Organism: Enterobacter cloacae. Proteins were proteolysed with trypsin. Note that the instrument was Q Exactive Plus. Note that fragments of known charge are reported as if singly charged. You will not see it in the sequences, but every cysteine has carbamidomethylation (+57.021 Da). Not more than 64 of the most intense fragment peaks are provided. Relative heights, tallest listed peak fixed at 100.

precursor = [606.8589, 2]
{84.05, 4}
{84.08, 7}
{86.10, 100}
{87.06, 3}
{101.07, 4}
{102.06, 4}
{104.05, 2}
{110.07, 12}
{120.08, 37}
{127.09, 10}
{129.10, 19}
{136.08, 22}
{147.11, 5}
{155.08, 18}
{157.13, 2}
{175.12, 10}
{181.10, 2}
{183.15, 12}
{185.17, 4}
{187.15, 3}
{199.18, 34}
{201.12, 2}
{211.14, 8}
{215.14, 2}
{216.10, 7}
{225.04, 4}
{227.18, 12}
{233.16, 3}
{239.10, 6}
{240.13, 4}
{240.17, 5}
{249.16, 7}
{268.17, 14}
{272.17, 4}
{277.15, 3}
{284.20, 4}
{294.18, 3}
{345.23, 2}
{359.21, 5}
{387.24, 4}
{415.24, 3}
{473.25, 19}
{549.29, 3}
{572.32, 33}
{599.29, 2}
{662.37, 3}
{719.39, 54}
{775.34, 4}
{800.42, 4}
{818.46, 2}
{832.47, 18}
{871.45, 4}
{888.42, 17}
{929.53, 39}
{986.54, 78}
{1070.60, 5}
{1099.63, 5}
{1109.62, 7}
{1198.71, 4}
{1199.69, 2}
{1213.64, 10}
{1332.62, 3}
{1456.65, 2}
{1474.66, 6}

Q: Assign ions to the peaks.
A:
immonium L/I: 86.10
immonium N: 87.06
immonium F: 120.08
internal GP-CO: 127.09
internal GP: 155.08
y_1: 175.12
internal PL-CO: 183.15
a_2: 199.18
internal PL: 211.14
b_2: 227.18
internal LGP: 268.17
y_2: 272.17
b_3: 284.20
y_3: 359.21
internal GPLF: 415.24
y_4: 473.25
y_5: 572.32
y_6: 719.39
y_7: 832.47
y_8: 929.53
y_9: 986.54
y_10: 1099.63

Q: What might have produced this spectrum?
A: LLGPLFVNSPR
Estimated confidence: 99%